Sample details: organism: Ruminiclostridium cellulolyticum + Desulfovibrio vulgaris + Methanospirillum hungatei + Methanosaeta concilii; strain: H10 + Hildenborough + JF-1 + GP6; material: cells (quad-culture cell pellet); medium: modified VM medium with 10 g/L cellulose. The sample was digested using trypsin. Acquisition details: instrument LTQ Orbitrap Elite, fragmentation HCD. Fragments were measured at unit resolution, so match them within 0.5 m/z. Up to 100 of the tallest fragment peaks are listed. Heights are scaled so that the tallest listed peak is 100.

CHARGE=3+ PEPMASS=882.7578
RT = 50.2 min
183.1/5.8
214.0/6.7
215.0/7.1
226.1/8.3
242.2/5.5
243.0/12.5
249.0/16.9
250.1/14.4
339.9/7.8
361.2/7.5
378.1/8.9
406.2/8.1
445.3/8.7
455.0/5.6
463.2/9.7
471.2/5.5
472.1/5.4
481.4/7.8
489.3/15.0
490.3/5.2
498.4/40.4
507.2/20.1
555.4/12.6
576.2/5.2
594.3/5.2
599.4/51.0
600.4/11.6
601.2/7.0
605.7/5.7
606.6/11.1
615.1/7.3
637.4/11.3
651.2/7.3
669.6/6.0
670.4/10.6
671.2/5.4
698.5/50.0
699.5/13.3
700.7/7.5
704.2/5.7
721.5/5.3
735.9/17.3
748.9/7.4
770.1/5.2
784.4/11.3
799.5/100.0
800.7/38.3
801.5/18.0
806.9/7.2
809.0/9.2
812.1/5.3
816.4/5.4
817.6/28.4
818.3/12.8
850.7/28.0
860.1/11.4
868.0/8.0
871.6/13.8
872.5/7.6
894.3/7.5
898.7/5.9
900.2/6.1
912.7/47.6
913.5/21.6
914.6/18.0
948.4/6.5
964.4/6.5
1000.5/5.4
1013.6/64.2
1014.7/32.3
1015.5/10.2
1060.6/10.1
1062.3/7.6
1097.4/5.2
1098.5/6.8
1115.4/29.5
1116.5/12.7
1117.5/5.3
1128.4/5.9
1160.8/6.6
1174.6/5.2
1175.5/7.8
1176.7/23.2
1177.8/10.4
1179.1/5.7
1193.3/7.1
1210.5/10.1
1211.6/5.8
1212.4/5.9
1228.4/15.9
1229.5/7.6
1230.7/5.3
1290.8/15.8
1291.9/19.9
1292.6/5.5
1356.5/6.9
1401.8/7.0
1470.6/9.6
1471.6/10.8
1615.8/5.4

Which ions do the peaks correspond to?
498.4 y4, 599.4 y5, 698.5 y6, 799.5 y7, 912.7 y8, 1013.6 y9, 1176.7 y10, 1290.8 y11, 249.0 b2, 378.1 b3, 507.2 b4, 784.4 b6, 1000.5 b8, 1115.4 b9, 1228.4 b10, 1356.5 b11, 1470.6 b12, 735.9 b12(2+), 817.6 b13(2+), 868.0 b14(2+), 481.4 y4-NH3, 1401.8 y12-NH3, 489.3 b4-H2O, 1097.4 b9-H2O, 1210.5 b10-H2O, 490.3 b4-H2O isotope, 600.4 y5 isotope, 699.5 y6 isotope, 800.7 y7 isotope, 913.5 y8 isotope, 1014.7 y9 isotope, 1116.5 b9 isotope, 1177.8 y10 isotope, 1229.5 b10 isotope, 1471.6 b12 isotope

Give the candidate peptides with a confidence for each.
* TM[+15.9949]EEYNDTDIQNYTLTVTPILR - 99%

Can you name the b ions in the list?
b2, b3, b4, b6, b8, b9, b10, b11, b12, b13 and b14.

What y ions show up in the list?
y4, y5, y6, y7, y8, y9, y10 and y11.

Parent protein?
Peptidase domain protein (Ccel_2583, B8I6R9, Ruminiclostridium cellulolyticum), residues 322 to 343.